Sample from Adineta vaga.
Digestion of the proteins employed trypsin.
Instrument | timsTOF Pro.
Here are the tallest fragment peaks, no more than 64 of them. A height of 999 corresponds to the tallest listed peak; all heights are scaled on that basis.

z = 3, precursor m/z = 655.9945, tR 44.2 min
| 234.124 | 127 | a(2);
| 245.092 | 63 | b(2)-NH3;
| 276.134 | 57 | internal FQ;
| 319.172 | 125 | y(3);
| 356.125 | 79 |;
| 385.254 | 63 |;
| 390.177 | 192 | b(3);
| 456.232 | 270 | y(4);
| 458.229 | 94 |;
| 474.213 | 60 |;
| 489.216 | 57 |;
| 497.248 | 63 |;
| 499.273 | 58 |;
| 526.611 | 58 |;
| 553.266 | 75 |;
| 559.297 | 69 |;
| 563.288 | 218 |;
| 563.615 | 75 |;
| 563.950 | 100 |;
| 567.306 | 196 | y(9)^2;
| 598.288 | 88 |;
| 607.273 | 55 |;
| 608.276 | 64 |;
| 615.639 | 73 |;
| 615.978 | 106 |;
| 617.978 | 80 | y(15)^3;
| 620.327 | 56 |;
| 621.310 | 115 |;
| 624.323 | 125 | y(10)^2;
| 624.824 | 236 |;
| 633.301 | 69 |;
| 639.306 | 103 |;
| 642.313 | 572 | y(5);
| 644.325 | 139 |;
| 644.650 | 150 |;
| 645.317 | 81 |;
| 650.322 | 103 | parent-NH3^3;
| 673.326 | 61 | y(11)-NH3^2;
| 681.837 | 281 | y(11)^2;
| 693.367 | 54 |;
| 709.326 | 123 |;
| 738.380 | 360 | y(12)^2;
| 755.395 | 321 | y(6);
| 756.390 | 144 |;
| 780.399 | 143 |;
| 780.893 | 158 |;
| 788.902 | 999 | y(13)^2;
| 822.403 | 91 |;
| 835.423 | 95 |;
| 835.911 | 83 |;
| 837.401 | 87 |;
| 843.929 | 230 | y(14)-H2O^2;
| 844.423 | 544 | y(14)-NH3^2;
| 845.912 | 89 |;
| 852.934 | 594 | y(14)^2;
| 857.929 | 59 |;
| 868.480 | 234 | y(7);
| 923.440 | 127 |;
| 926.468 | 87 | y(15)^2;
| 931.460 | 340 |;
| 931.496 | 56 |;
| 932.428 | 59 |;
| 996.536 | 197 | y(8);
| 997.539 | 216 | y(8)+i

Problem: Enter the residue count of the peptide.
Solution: It contains 16 residues.

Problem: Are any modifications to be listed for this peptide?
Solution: No, none to report.

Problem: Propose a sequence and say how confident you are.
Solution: NFQTLDNHQLLWHGSR
P(correct): 99%